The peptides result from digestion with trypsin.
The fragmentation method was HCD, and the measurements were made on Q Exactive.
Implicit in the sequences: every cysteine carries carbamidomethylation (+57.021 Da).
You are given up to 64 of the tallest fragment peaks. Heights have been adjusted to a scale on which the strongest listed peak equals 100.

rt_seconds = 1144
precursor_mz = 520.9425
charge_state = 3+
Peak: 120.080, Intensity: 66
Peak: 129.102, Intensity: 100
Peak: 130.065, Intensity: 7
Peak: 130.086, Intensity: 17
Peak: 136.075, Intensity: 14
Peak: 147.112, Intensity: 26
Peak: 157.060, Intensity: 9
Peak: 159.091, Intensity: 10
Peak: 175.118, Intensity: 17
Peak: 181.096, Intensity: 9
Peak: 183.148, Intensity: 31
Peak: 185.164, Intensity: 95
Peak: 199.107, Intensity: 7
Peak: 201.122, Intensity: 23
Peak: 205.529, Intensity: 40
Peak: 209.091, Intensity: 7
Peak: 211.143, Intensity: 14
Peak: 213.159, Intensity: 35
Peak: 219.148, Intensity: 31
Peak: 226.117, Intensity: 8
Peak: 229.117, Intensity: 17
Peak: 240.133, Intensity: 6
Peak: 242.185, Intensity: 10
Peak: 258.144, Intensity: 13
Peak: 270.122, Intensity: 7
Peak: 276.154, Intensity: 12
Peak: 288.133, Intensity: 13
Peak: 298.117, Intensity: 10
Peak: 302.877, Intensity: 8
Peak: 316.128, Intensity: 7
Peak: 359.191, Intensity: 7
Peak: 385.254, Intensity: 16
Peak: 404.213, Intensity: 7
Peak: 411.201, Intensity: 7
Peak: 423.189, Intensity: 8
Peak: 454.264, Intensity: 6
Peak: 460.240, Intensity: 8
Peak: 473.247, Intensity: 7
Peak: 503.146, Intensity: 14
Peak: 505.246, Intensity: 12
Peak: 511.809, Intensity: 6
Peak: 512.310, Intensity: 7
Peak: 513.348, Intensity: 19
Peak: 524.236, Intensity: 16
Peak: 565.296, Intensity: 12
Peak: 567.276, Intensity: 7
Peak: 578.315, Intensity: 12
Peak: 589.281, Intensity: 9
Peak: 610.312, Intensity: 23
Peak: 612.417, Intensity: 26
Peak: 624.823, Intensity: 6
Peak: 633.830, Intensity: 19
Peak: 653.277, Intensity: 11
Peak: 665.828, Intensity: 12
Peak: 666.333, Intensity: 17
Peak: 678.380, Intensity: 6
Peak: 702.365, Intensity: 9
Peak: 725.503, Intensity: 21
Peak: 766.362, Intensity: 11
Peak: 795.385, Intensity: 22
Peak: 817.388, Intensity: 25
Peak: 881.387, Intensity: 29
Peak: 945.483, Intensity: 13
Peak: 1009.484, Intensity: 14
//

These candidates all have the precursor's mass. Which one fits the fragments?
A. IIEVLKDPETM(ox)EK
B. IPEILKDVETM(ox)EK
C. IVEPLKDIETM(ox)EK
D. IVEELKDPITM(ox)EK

C - IVEPLKDIETM(ox)EK. Matches (b and y ions) = 5 for A, 6 for B, 11 for C and 6 for D.

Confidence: very strong, 99%
Assignments:
y1: 147.112
y2: 276.154
y3: 423.189
y4: 524.236
y5: 653.277
y6: 766.362
y7: 881.387
y8: 1009.484
y8++: 505.246
y10++: 610.312
b2: 213.159
y1-H2O: 129.102
y1-NH3: 130.086
y2-H2O: 258.144
y3-CH4SO: 359.191
y4-CH4SO: 460.240
y5-CH4SO: 589.281
y6-CH4SO: 702.365
y7-CH4SO: 817.388
y8-CH4SO: 945.483
y8-CH4SO++: 473.247
y10-CH4SO++: 578.315
y11-H2O++: 665.828
a2: 185.164
internal-PLKD: 454.264
y11-H2O++ M+1: 666.333